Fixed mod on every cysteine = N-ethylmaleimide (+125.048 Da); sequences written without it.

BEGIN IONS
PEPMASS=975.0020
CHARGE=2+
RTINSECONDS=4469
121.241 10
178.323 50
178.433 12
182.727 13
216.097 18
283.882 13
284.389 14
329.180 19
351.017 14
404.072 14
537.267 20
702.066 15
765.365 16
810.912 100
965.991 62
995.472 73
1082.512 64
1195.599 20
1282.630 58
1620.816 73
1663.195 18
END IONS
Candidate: QSLPAGLSLSPLASSDYSR (confidence 90%)
PTMs: none | Elemental formula: C84H137N23O30 | Error: -0.4 ppm | Stretches of unproven order: Q1-S2, P4-L7, P11-R19
Assigned peaks: 216.097 -> b2, 329.180 -> b3, 537.267 -> b6-NH3, 810.912 -> y16 2+, 965.991 -> prec-H2O 2+, 995.472 -> y9, 1082.512 -> y10, 1195.599 -> y11, 1282.630 -> y12, 1620.816 -> y16

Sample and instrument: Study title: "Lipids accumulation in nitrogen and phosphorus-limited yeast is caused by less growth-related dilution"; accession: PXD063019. The study covers Yarrowia lipolytica and Rhodotorula toruloides. Sample conditions: strain: IFO0880; material: cells; method: label-free data-dependent acquisition, Orbitrap Fusion Lumos. Proteolytic enzyme: trypsin. Fragmented by HCD.